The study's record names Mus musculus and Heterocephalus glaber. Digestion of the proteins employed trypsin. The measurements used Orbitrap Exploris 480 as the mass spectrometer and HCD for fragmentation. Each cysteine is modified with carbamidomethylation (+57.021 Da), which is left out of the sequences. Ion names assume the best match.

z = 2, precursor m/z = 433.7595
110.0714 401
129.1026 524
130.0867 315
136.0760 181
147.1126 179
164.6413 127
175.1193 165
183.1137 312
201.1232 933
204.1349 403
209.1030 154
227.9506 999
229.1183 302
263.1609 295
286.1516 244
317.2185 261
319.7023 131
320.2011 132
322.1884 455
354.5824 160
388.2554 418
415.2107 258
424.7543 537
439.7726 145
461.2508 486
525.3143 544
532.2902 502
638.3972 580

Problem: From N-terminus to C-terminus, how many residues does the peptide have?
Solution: It has 8 residues.

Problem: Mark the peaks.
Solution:
- y1, 147.1126
- y2, 204.1349
- y3, 317.2185
- y4, 388.2554
- y5, 525.3143
- y5^2, 263.1609
- y6, 638.3972
- y6^2, 319.7023
- b2, 229.1183
- y1-H2O, 129.1026
- y1-NH3, 130.0867
- b4-H2O, 461.2508
- b5-H2O, 532.2902
- a2, 201.1232
- p-H2O^2, 424.7543
- internal HA, 209.1030
- internal LHA, 322.1884
- imm(H), 110.0714

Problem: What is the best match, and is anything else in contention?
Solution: EVLHAIGK
How sure: near certain, 99%

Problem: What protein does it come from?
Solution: Amine oxidase (MAOB, A0A0P6JED9, Heterocephalus glaber), residues 449 to 456; the same sequence is also encoded elsewhere (other genes: 1).

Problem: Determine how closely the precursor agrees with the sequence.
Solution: The m/z calculates to 433.7584, so the error is +2.6 ppm.

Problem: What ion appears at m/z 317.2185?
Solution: The peak at m/z 317.2185 comes from y3, that is, the last 3 residues (IGK), charge 1+.

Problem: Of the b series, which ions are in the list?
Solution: b2.